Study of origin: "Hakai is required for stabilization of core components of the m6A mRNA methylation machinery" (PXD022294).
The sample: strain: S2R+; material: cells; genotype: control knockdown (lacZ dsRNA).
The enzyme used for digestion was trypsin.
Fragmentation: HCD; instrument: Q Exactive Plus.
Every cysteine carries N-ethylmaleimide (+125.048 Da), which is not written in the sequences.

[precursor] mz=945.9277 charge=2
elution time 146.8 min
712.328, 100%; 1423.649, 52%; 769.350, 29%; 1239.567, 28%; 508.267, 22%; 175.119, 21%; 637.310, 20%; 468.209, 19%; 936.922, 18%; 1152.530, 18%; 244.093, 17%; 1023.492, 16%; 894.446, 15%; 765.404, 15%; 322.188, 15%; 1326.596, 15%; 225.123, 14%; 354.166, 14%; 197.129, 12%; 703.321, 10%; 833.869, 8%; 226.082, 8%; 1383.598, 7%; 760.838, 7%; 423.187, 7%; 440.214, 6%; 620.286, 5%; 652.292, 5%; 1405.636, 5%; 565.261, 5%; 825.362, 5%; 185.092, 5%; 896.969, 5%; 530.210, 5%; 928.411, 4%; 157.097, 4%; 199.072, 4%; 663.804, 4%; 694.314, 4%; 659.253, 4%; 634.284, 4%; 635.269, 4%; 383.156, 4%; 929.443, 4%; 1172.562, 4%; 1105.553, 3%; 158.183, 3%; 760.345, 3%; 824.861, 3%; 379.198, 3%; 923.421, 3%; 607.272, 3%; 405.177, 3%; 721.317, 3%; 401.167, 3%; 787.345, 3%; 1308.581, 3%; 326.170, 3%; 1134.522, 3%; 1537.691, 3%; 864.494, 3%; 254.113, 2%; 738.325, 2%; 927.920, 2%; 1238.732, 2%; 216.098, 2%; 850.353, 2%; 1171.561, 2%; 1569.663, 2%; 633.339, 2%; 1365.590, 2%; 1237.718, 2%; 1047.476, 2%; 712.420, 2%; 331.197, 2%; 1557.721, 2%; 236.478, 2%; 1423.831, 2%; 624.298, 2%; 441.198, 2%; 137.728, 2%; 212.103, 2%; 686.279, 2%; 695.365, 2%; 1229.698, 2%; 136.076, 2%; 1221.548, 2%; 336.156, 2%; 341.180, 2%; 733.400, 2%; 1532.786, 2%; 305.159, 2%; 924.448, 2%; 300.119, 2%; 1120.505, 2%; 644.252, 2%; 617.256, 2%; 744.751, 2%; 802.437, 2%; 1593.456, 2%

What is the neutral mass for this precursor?
The neutral mass is 1889.841 Da, from (m/z − 1.00728) × 2.

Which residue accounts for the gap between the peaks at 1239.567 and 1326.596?
gap=87.029; residue=serine (S); residue mass=87.032

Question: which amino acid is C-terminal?
Arginine, R.

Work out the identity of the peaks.
m/z 157.097: int. PS-CO
m/z 175.119: y1+
m/z 185.092: int. PS
m/z 197.129: a2+
m/z 212.103: int. NP
m/z 216.098: int. EN-CO
m/z 225.123: b2+
m/z 226.082: int. EN-H2O
m/z 244.093: int. EN
m/z 305.159: y2-NH3+
m/z 322.188: y2+
m/z 326.170: a3+
m/z 336.156: b3-H2O+
m/z 354.166: b3+
m/z 401.167: int. PSSE
m/z 440.214: a4+
m/z 468.209: b4+
m/z 508.267: y3+
m/z 530.210: int. PSSEE
m/z 565.261: b5+
m/z 620.286: y9++
m/z 624.298: a6+
m/z 634.284: b6-H2O+
m/z 635.269: b6-NH3+
m/z 637.310: y4+
m/z 652.292: b6+
m/z 659.253: int. PSSEEE
m/z 663.804: y10++
m/z 703.321: y11-H2O++
m/z 712.328: y11++
m/z 721.317: b7-H2O+
m/z 760.345: y12-H2O++
m/z 760.838: y12-NH3++
m/z 765.404: y5+
m/z 769.350: y12++
m/z 824.861: y13-H2O++
m/z 825.362: y13-NH3++
m/z 833.869: y13++
m/z 850.353: b8-H2O+
m/z 894.446: y6+
m/z 936.922: precursor-H2O++
m/z 1023.492: y7+
m/z 1134.522: y8-H2O+
m/z 1152.530: y8+
m/z 1221.548: y9-H2O+
m/z 1239.567: y9+
m/z 1308.581: y10-H2O+
m/z 1326.596: y10+
m/z 1365.590: b12-H2O+
m/z 1383.598: b12+
m/z 1405.636: y11-H2O+
m/z 1423.649: y11+
m/z 1537.691: y12+
m/z 1569.663: b13+

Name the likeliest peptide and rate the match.
  [Gln->pyro-Glu]-QIENPSSEEEKEWFR, 99%

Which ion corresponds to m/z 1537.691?
m/z 1537.691 represents y12+, namely the last 12 residues (NPSSEEEKEWFR), charge 1+.

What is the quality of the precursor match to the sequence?
theoretical_mz=945.9289; error=-1.2 ppm.

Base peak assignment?
m/z 712.328 is due to y11++, that is, the last 11 residues (PSSEEEKEWFR), charge 2+.

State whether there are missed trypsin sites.
Yes: after K11 (1 in all).